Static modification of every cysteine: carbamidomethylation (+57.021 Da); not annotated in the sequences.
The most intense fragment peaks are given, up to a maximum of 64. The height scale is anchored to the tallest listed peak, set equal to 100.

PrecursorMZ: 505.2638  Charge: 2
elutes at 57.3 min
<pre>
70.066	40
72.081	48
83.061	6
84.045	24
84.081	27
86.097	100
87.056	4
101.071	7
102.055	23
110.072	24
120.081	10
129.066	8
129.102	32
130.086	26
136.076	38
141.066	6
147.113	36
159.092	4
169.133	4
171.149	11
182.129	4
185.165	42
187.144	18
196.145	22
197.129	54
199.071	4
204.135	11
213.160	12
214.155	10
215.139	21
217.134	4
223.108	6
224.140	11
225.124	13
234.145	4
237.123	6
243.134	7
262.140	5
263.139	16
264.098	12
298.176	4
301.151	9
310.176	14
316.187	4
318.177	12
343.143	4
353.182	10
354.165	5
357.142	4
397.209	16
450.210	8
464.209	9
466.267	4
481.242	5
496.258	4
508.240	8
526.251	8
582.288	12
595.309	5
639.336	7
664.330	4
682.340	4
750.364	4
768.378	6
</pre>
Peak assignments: y1 147.11; y2 310.18; y3 397.21; y4 526.25; y5 639.34; y6 768.38; y1-18 129.10; y1-17 130.09; y4-18 508.24; y6-18 750.36; b2-18 224.14; b2-17 225.12; b3-18 353.18; b3-17 354.17; b4-18 466.27; b5-18 595.31; b6-18 682.34; a1 101.07; a2 214.16; precursor-18^2 496.26; imm. E-18 84.05; imm. K-17 84.08; imm. L/I 86.10; imm. E 102.06; imm. Y 136.08
Interpretation: QLELESYK, probability 99%
Mods: none
Chemical formula: C45H72N10O16
Theoretical neutral mass: 1008.5128 Da
Precursor error: +0.3 ppm
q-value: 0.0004
Stretches of unproven order: Q1-L2

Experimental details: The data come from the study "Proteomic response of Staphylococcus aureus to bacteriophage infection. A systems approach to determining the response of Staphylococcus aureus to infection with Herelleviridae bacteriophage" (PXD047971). Taxonomy: Staphylococcus aureus. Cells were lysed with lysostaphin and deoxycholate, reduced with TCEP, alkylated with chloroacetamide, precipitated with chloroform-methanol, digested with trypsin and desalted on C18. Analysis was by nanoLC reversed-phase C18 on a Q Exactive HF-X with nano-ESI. Conditions of this sample: strain: SA191REV (sequence type 239); material: cells; medium: LB. The digesting enzyme was trypsin.